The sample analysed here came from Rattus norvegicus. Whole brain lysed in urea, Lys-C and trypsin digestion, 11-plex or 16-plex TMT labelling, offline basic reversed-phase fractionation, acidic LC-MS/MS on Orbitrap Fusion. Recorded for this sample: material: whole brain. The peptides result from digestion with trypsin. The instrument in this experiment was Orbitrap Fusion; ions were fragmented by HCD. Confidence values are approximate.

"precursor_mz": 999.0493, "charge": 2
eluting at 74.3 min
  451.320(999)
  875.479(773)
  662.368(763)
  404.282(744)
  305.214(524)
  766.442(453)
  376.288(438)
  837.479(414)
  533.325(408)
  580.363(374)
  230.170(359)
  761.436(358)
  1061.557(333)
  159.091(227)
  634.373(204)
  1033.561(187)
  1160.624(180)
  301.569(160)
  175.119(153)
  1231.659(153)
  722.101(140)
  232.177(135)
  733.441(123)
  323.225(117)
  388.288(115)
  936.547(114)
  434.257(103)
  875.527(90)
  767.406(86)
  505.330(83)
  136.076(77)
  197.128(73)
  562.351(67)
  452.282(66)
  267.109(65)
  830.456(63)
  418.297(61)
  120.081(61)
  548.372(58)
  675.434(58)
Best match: (tmtpro)-VEEVNWVAWEK(tmtpro)
Reliability: 0.99
Calculated mass: 1996.0915 Da
Backbone bonds with an ion: 10 of 10
From protein: Transient receptor potential cation channel, subfamily V, member 2 (Trpv2, A0A0G2JSH6)
Location: 707-717
Species: Rattus norvegicus
Order taken from the database: none
Fragment assignments: [(159.091, "W immonium"), (305.214, "whole tag"), (376.288, "a1"), (404.282, "b1"), (451.320, "y1"), (505.330, "a2"), (533.325, "b2"), (562.351, "y2-H2O"), (580.363, "y2"), (634.373, "a3"), (662.368, "b3"), (733.441, "a4"), (761.436, "b4"), (766.442, "y3"), (837.479, "y4"), (875.479, "b5"), (936.547, "y5"), (1033.561, "a6"), (1061.557, "b6"), (1160.624, "b7"), (1231.659, "b8")]